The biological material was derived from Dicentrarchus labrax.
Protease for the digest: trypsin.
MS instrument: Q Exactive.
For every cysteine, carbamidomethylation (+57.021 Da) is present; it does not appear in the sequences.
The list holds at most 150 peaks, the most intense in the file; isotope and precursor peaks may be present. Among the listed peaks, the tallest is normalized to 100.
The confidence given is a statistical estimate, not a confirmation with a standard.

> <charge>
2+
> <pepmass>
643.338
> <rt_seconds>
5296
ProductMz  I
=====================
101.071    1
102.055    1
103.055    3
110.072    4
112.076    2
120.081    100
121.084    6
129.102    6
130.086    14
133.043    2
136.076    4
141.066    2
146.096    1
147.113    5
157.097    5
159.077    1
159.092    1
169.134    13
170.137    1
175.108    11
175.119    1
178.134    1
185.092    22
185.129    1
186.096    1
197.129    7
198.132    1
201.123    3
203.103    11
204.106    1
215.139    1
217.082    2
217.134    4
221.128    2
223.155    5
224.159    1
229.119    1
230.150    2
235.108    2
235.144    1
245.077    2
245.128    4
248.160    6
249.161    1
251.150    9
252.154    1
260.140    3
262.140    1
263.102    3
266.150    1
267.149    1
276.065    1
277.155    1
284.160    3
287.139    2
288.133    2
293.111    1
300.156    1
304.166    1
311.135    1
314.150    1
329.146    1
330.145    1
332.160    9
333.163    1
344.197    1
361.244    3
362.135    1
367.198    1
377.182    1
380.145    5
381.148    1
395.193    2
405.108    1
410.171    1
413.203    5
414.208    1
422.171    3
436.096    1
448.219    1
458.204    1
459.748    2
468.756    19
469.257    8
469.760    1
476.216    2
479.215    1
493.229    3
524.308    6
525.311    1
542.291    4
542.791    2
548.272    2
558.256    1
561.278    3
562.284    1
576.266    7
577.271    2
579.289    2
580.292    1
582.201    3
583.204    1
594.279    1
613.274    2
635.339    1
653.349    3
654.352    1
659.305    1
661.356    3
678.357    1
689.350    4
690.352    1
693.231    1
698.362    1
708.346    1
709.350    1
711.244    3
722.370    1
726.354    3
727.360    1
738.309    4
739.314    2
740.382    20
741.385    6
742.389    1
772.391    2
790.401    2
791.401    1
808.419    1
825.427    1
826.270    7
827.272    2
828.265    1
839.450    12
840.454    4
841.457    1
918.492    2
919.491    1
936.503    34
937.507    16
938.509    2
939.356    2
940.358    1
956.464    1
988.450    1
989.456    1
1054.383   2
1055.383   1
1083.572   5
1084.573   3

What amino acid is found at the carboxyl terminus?
K (lysine).

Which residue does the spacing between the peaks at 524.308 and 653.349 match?
The difference is 129.041, which corresponds to glutamate (E), residue mass 129.043.

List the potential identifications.
TTFPVSEYLTK
Match confidence: 99%

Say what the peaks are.
147.113 is y1 | 248.160 is y2 | 361.244 is y3 | 524.308 is y4 | 653.349 is y5 | 740.382 is y6 | 839.450 is y7 | 936.503 is y8 | 468.756 is y8(2+) | 1083.572 is y9 | 542.291 is y9(2+) | 203.103 is b2 | 129.102 is y1-H2O | 130.086 is y1-NH3 | 230.150 is y2-H2O | 635.339 is y5-H2O | 722.370 is y6-H2O | 918.492 is y8-H2O | 459.748 is y8-H2O(2+) | 185.092 is b2-H2O | 332.160 is b3-H2O | 175.108 is a2 | 169.134 is internal PV-CO | 197.129 is internal PV | 215.139 is internal LT | 217.082 is internal SE | 217.134 is internal FP-CO | 245.128 is internal FP | 249.161 is internal YL-CO | 266.150 is internal PVS-H2O | 277.155 is internal YL | 284.160 is internal PVS | 293.111 is internal EY | 344.197 is internal FPV | 362.135 is internal SEY-H2O | 380.145 is internal SEY | 413.203 is internal PVSE | 479.215 is internal VSEY | 493.229 is internal SEYL | 576.266 is internal PVSEY | 689.350 is internal PVSEYL | 102.055 is E immonium | 120.081 is F immonium | 136.076 is Y immonium | 121.084 is F immonium isotope | 170.137 is internal PV-CO isotope | 186.096 is b2-H2O isotope | 198.132 is internal PV isotope | 204.106 is b2 isotope | 333.163 is b3-H2O isotope | 381.148 is internal SEY isotope | 414.208 is internal PVSE isotope | 469.257 is y8(2+) isotope | 469.760 is y8(2+) 2nd isotope | 525.311 is y4 isotope | 542.791 is y9(2+) isotope | 577.271 is internal PVSEY isotope | 654.352 is y5 isotope | 690.352 is internal PVSEYL isotope | 741.385 is y6 isotope | 742.389 is y6 2nd isotope | 840.454 is y7 isotope | 841.457 is y7 2nd isotope | 919.491 is y8-H2O isotope | 937.507 is y8 isotope | 938.509 is y8 2nd isotope | 1084.573 is y9 isotope